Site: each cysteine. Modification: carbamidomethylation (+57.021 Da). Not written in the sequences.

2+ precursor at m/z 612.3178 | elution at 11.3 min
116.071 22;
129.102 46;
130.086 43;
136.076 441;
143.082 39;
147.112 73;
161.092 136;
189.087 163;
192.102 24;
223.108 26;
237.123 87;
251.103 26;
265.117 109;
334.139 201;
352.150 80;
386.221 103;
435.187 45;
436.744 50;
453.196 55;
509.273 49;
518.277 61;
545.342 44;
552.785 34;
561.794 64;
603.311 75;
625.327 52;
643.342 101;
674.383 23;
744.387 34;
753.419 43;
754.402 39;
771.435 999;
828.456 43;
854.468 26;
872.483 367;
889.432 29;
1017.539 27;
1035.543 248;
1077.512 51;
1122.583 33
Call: TSYTPERLEK (prob. 99%)
Modifications: none; Explained intensity: 93%; Cleavages seen: 7 of 9; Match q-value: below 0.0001; Neutral mass: 1222.621 Da; Order taken from the database: R7-E9
Annotation:
116.071 22 = n/a;
129.102 46 = y1-H2O;
130.086 43 = y1-NH3;
136.076 441 = imm. Y;
143.082 39 = n/a;
147.112 73 = y1;
161.092 136 = a2;
189.087 163 = b2;
192.102 24 = n/a;
223.108 26 = SY-CO internal;
237.123 87 = YT-CO internal;
251.103 26 = SY internal;
265.117 109 = YT internal;
334.139 201 = b3-H2O;
352.150 80 = b3;
386.221 103 = y6^2;
435.187 45 = b4-H2O;
436.744 50 = y7^2;
453.196 55 = b4;
509.273 49 = y8-H2O^2;
518.277 61 = y8^2;
545.342 44 = y4;
552.785 34 = y9-H2O^2;
561.794 64 = y9^2;
603.311 75 = prec-H2O^2;
625.327 52 = PERLE internal;
643.342 101 = n/a;
674.383 23 = y5;
744.387 34 = n/a;
753.419 43 = y6-H2O;
754.402 39 = y6-NH3;
771.435 999 = y6;
828.456 43 = n/a;
854.468 26 = y7-H2O;
872.483 367 = y7;
889.432 29 = n/a;
1017.539 27 = y8-H2O;
1035.543 248 = y8;
1077.512 51 = b9;
1122.583 33 = y9

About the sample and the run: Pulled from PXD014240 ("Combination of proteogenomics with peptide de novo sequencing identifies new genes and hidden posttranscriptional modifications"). Sampled organism(s): Sordaria macrospora. Conditions of this sample: strain: R19027 (wild type); genotype: wild type; genome: PRJNA391581; material: mycelium; time: 7 days; medium: BMM liquid medium; method: trypsin digestion, pH 8. Digestion: trypsin.